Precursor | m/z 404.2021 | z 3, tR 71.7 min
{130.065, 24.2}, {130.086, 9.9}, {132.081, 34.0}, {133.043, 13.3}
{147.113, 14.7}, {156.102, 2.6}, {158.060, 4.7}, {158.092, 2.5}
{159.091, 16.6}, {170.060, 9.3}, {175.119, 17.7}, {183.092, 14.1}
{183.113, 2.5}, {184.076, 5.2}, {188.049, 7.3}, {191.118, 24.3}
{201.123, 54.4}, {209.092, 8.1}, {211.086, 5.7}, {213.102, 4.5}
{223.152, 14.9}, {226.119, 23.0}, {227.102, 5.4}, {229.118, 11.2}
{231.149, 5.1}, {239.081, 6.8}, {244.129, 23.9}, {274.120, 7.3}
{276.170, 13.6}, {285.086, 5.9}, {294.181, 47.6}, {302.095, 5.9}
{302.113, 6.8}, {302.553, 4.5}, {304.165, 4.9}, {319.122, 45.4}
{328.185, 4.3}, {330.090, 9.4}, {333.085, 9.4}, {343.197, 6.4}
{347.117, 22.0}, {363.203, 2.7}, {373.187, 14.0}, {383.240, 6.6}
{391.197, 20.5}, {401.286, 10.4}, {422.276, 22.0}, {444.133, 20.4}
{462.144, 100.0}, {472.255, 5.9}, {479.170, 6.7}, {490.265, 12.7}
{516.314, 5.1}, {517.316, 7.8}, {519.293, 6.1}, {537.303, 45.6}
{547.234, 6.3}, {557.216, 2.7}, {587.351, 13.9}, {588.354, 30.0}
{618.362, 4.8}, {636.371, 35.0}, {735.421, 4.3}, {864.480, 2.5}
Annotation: [(147.113, "y1"), (294.181, "y2"), (422.276, "y3"), (537.303, "y4"), (636.371, "y5"), (864.480, "y7"), (347.117, "b2"), (462.144, "b3"), (130.086, "y1-17"), (276.170, "y2-18"), (519.293, "y4-18"), (618.362, "y5-18"), (444.133, "b3-18"), (557.216, "b4-18"), (133.043, "a1"), (319.122, "a2"), (201.123, "internal-DI-28"), (229.118, "internal-DI"), (244.129, "internal-DK"), (274.120, "internal-WD-28"), (302.113, "internal-WD"), (328.185, "internal-DIV"), (343.197, "internal-VDK"), (391.197, "internal-DKF"), (490.265, "internal-VDKF"), (159.091, "imm(W)")]
Shortlist: {"C[+57.0215]WDIVDKFK": "99%"}
PTMs: carbamidomethylation on C1
Elemental formula: C56H83N13O15S
Precursor mass error: -0.6 ppm
Explained intensity: 60%
Bond coverage: 7 of 8
Protein's organism: Cajanus cajan
Residues whose order the peaks leave open: C1-W2

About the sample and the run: The sample was obtained from Cajanus cajan. Sample conditions: material: leaf. Cleavage enzyme: trypsin. The data come from Q Exactive HF.